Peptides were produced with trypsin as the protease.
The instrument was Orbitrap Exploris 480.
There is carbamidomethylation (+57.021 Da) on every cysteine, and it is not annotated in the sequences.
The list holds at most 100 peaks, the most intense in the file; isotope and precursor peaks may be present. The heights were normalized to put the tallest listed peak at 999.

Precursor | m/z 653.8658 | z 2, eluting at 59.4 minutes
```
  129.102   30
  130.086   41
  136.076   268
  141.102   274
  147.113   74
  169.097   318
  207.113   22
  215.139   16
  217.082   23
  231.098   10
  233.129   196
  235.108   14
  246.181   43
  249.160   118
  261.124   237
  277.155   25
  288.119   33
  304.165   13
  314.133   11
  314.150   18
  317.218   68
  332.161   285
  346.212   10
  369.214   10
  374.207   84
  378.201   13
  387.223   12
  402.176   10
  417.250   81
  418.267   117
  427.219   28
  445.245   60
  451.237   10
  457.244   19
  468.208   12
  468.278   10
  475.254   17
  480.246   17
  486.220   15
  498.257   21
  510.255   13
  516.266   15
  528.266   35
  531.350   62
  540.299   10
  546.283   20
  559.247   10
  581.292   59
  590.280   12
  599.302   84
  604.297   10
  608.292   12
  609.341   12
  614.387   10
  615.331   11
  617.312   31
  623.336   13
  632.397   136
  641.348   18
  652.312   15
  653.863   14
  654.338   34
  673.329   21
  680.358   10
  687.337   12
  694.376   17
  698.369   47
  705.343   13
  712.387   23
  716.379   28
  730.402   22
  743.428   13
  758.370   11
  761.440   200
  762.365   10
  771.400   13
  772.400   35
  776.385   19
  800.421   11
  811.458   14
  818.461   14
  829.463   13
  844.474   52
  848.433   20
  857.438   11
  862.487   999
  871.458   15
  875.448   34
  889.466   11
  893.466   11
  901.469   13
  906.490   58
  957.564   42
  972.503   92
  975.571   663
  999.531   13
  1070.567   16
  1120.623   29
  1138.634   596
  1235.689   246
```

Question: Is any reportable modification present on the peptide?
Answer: No, there is none to report.

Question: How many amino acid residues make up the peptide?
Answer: 12 residues.

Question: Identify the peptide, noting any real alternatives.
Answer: APYITETLTAVK (0.99)

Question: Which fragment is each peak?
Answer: {"129.102": "y1-H2O", "130.086": "y1-NH3", "136.076": "imm. Y", "141.102": "a2", "147.113": "y1", "169.097": "b2", "215.139": "int IT", "231.098": "int TE", "233.129": "int PY-CO", "246.181": "y2", "249.160": "int YI-CO", "261.124": "int PY", "277.155": "int YI", "304.165": "a3", "314.150": "b3-H2O", "317.218": "y3", "332.161": "b3", "374.207": "int PYI", "378.201": "int YIT", "387.223": "int TLTA", "417.250": "a4", "418.267": "y4", "445.245": "b4", "475.254": "int PYIT", "531.350": "y5", "604.297": "int PYITE", "609.341": "y11-H2O++", "614.387": "y6-H2O", "632.397": "y6", "653.863": "parent++", "705.343": "int PYITET", "743.428": "y7-H2O", "758.370": "b7-H2O", "761.440": "y7", "776.385": "b7", "844.474": "y8-H2O", "862.487": "y8", "871.458": "b8-H2O", "889.466": "b8", "957.564": "y9-H2O", "972.503": "b9-H2O", "975.571": "y9", "1120.623": "y10-H2O", "1138.634": "y10", "1235.689": "y11"}

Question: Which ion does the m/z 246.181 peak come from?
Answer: The signal at m/z 246.181 corresponds to y2, namely the last 2 residues (VK), charge 1+.

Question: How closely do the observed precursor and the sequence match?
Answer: m/z (calc) = 653.8663; error = -0.7 ppm.

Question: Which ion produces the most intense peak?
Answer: The ion observed at m/z 862.487 is y8. It represents the last 8 residues (TETLTAVK), charge 1+.

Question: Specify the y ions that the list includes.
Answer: y1, y2, y3, y4, y5, y6, y7, y8, y9, y10 and y11.